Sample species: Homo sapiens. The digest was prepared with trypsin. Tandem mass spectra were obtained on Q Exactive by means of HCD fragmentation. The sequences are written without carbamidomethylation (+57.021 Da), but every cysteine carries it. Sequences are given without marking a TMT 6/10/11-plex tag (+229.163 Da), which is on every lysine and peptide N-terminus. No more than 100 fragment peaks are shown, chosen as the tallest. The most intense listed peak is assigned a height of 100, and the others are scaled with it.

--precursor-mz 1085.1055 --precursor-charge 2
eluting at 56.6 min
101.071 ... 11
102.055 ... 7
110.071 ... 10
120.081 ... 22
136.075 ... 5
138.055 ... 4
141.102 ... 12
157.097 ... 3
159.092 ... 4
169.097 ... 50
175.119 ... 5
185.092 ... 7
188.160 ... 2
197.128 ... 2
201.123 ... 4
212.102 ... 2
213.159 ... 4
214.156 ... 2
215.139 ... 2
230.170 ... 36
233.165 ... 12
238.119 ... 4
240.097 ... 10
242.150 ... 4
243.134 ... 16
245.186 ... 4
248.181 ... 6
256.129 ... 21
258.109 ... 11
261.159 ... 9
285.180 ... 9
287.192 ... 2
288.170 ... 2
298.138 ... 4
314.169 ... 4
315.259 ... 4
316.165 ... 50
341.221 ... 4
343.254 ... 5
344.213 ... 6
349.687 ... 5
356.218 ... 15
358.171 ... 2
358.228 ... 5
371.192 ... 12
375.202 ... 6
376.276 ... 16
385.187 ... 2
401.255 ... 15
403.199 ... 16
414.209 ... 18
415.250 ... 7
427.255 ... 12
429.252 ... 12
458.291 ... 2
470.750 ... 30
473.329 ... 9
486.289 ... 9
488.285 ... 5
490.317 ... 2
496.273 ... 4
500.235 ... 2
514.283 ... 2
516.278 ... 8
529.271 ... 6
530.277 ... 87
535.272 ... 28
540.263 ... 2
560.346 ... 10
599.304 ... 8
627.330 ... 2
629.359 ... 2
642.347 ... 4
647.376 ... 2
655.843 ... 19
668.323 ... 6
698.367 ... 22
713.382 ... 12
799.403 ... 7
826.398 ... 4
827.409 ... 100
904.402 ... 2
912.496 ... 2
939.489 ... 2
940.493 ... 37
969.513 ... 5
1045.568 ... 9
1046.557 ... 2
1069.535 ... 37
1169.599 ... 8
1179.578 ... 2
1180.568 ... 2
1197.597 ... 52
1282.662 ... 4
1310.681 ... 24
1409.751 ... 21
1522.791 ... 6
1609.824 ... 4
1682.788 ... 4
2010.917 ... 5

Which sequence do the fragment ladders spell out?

The 2+ precursor ion, m/z 1085.1055, has neutral mass 2168.196 Da.

Reading from the C-terminal end, the y series starts at water plus a proton (19.018):
y2 245.186: +226.168 = perhaps L/I + L/I
y(n) 560.346: +315.160 = an unresolved gap
y(n) 647.376: +87.030 = S
From the last y ion up to MH+: 1521.83 = an unresolved gap

Reading from the N-terminal end, the b series starts at a proton (1.007):
b1 344.213: +343.206 = N with the terminal +229.16
b2 415.250: +71.037 = A
b3 530.277: +115.027 = D
b4 627.330: +97.053 = P
b5 698.367: +71.037 = A
b6 827.409: +129.042 = E
b7 940.493: +113.084 = L/I
b8 1069.535: +129.042 = E
b9 1197.597: +128.062 = Q
b10 1310.681: +113.084 = L/I
b11 1409.751: +99.070 = V

b 1409.751 plus y 647.376 differs from the neutral mass plus two protons by 113.08 = L/I

These steps get as far as NADPAELEQLVLS{315.160}{226.168}, leaving the gaps open. L = Leu or Ile.

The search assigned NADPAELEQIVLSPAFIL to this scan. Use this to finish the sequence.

Gap 315.160 -> PAF (315.158)
Gap 226.168 -> IL (226.168)
Peptide mass: 2168.193 Da (calculated).

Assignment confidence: 99%
Fragment assignments:
mz,ion
827.409,b6
530.277,b3
1197.597,b9
316.165,internal-PAF
940.493,b7
1069.535,b8
230.170,cleaved tag
1310.681,b10
698.367,b5
120.081,imm. F
1409.751,b11
256.129,internal-SPA
403.199,internal-SPAF
371.192,internal-LEQ
429.252,internal-PAFI
101.071,imm. Q
560.346,y5
1169.599,a9
102.055,imm. E
415.250,b2
344.213,b1
668.323,internal-PAELEQ
314.169,internal-AEL
238.119,internal-SPA-H2O
245.186,y2
298.138,internal-PAE
341.221,internal-QIV
647.376,y6
500.235,internal-ELEQ
1180.568,b9-NH3
1179.578,b9-H2O
627.330,b4
912.496,a7
540.263,internal-PAELE